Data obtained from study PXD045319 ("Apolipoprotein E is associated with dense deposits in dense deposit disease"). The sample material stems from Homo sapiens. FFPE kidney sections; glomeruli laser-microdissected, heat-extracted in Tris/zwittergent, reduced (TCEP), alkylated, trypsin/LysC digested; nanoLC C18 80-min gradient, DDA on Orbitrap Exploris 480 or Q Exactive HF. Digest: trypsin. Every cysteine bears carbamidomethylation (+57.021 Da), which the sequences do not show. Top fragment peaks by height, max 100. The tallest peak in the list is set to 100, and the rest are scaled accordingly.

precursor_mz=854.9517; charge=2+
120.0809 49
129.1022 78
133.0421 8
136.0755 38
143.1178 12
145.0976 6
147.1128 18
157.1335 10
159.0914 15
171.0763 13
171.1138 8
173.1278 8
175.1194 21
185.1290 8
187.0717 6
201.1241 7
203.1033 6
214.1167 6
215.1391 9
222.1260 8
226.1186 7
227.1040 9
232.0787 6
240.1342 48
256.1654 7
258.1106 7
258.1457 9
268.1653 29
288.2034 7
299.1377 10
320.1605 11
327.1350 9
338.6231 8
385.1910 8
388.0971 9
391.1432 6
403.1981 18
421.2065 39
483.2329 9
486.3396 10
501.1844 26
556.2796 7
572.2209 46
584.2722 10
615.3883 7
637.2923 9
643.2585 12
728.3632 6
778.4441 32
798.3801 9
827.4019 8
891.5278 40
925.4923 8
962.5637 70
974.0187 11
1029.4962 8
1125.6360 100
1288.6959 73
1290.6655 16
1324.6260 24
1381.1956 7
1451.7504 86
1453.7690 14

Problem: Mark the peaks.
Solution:
- 175.1194: y1
- 486.3396: y4
- 615.3883: y5
- 778.4441: y6
- 891.5278: y7
- 962.5637: y8
- 1125.6360: y9
- 1288.6959: y10
- 1451.7504: y11
- 258.1457: b2
- 421.2065: b3
- 584.2722: b4
- 240.1342: b2-H2O
- 403.1981: b3-H2O
- 556.2796: a4
- 157.1335: int AL-CO
- 185.1290: int AL
- 299.1377: int YY-CO
- 327.1350: int YY
- 136.0755: imm(Y)

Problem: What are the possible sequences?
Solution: EKYYYALYELVVR
Estimated probability: 99%